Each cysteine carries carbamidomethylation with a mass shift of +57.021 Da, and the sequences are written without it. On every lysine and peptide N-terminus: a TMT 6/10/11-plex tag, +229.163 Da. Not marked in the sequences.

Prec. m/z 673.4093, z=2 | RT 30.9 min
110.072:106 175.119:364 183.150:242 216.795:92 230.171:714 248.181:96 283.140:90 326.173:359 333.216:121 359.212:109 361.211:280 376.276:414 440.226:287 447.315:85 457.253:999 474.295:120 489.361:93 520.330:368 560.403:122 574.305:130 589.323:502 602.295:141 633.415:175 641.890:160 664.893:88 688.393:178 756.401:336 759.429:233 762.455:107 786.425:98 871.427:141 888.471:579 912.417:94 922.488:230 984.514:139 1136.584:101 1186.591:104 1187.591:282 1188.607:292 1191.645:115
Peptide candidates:
  EIAQDALK	90%
Mods: only the fixed ones
Chemical formula: C54[13C]8H106N12[15N]2O18
Monoisotopic mass: 1344.8019 Da
Precursor mass error: +1.6 ppm
Bonds covered: 4 of 7
Source protein: Transcription initiation factor TFIID subunit 6 (Taf6, Q63801)
Species: Rattus norvegicus
Measured neutral mass: 1344.804 Da
Order taken from the database: I2-D5
Peak identities: 376.276 -> y_1, 489.361 -> y_2, 560.403 -> y_3, 359.212 -> b_1, 786.425 -> b_5, 664.893 -> precursor-NH3++, 230.171 -> whole tag
Likely co-fragmented peptide: MIDVAEPGQR, charge 2, m/z 672.86; its peaks: 175.119 -> y_1, 457.253 -> y_4, 474.295 -> b_2, 589.323 -> b_3, 688.393 -> b_4, 756.401 -> y_7, 759.429 -> b_5, 871.427 -> y_8, 888.471 -> b_6, 984.514 -> y_9

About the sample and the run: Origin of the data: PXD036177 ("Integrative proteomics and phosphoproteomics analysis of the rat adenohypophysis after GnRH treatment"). Origin (species): Rattus norvegicus. Conditions of this sample: material: adenohypophysis; multiplexed conditions: negative control and GnRH (gonadorelin) treated. enzyme=trypsin. These are HCD spectra acquired on Q Exactive HF.